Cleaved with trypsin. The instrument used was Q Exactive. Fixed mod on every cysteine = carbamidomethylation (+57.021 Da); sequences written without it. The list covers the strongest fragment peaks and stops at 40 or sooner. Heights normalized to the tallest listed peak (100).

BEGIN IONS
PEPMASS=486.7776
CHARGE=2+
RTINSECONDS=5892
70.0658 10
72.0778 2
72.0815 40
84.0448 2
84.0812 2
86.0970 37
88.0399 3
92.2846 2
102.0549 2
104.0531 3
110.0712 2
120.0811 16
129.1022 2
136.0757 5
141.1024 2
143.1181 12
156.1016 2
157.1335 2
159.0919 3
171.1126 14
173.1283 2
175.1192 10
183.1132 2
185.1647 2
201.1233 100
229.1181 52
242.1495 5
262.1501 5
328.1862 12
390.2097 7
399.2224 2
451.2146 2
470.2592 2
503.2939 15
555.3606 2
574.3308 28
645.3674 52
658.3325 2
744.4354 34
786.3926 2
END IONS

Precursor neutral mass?
Take the m/z, subtract 1.00728, multiply what remains by 2, and you get 971.541 Da.

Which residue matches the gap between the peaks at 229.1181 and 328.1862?
The gap comes to 99.0681. The residue that fits is valine (V), residue mass 99.0684.

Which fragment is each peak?
y1 +R = 175.1192 | y2 +S = 262.1501 | y3 +Q = 390.2097 | y4 +L = 503.2939 | y5 +A = 574.3308 | y6 +A = 645.3674 | y7 +V = 744.4354 | b2 +DI = 229.1181 | b3 +V = 328.1862 | b4 +A = 399.2224 | b5 +A = 470.2592 | a1 = 88.0399 | a2 = 201.1233 | internal VA-CO = 143.1181 | internal VA = 171.1126 | internal LQ = 242.1495 | immonium V = 72.0815 | immonium Q-NH3 = 84.0448 | immonium L/I = 86.0970

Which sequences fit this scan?
DIVAALQSR [0.99]

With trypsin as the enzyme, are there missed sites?
Count: 0.

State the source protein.
Uncharacterized protein (THAPSDRAFT_25840, B8CG97, Thalassiosira pseudonana), residues 33 to 41.

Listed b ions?
b2, b3, b4 and b5.